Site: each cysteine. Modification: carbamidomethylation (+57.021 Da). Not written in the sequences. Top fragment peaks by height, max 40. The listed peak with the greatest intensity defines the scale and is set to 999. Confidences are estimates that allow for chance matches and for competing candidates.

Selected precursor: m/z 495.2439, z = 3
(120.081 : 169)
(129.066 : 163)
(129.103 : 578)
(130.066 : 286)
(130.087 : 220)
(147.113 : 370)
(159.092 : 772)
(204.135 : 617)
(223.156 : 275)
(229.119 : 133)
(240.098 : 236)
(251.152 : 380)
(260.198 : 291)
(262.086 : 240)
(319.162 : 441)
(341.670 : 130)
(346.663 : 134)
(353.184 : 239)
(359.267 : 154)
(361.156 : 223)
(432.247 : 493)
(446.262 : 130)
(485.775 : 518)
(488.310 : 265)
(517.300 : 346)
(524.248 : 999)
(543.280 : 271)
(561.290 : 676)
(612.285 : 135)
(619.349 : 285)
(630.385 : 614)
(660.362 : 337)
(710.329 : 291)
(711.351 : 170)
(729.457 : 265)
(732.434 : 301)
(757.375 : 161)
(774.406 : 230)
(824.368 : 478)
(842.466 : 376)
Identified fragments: 147.113 is y1 +K; 204.135 is y2 +G; 319.162 is y3 +D; 432.247 is y4 +I; 561.290 is y5 +E; 660.362 is y6 +V; 774.406 is y7 +N; 251.152 is b2 +HI; 524.248 is b5 +GTD; 710.329 is b6 +W; 824.368 is b7 +N; 129.103 is y1-H2O; 130.087 is y1-NH3; 543.280 is y5-H2O; 757.375 is y7-NH3; 346.663 is b6-H2O++; 223.156 is a2; 229.119 is internal VE; 159.092 is immonium W
ID: HIGTDWNVEIDGK (prob. 0.99)
Theoretical neutral mass: 1482.7103 Da | Precursor mass error: -0.3 ppm | Share of listed intensity explained: 59% | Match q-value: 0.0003 | Measured neutral mass: 1482.710 Da | Residues whose order the peaks leave open: H1-I2, G3-D5
Further peaks fit a co-eluting peptide: M[+15.9949]NVLADALK [z=2] - 260.198 is y2; 262.086 is b2; 361.156 is b3; 446.262 is y4; 517.300 is y5; 630.385 is y6; 729.457 is y7

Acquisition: The enzyme used for digestion was trypsin. MS2 spectra: HCD, acquired on Q Exactive.